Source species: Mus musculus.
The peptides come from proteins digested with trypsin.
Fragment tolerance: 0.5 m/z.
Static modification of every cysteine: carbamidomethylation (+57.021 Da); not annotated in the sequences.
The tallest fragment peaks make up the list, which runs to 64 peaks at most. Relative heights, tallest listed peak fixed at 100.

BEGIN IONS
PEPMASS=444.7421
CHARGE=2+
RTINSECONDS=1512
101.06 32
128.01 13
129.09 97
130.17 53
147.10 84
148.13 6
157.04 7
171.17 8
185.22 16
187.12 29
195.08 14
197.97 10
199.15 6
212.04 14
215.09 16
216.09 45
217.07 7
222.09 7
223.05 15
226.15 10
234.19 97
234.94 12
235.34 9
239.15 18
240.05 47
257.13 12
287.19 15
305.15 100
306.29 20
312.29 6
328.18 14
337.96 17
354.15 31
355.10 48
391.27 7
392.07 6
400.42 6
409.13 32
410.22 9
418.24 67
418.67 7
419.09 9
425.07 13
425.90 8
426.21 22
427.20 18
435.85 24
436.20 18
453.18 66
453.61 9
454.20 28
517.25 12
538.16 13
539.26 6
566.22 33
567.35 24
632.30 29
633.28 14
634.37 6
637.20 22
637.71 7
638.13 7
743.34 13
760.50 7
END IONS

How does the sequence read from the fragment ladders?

A neutral mass of 887.470 Da follows from the precursor at m/z 444.7421 with charge 2+.

y ladder from the C-terminus, baseline water + proton = 19.018:
y1 147.10: +128.08 = K/Q
y2 234.19: +87.09 = S
y3 305.15: +70.96 = A
y4 418.24: +113.09 = L/I
y5 517.25: +99.01 = V
y6 632.30: +115.05 = D
y7 760.50: +128.20 = K/Q
Gap between the last y ion and the whole peptide (MH+): 127.98 = K/Q

It matches QQDVIASK, which is 887.471 Da by calculation. Caveat: nothing in these steps tells L from I or K from Q.

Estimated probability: 0.99
Identified fragments:
| m/z | ion |
|---|---|
| 305.15 | y3 |
| 234.19 | y2 |
| 129.09 | y1-H2O |
| 147.10 | y1 |
| 418.24 | y4 |
| 453.18 | b4-H2O |
| 355.10 | b3-NH3 |
| 240.05 | b2-NH3 |
| 566.22 | b5-H2O |
| 101.06 | a1 |
| 354.15 | b3-H2O |
| 632.30 | y6 |
| 435.85 | precursor-H2O++ |
| 239.15 | b2-H2O |
| 287.19 | y3-H2O |
| 633.28 | y6 iso1 |
| 743.34 | y7-NH3 |
| 257.13 | b2 |
| 517.25 | y5 |
| 760.50 | y7 |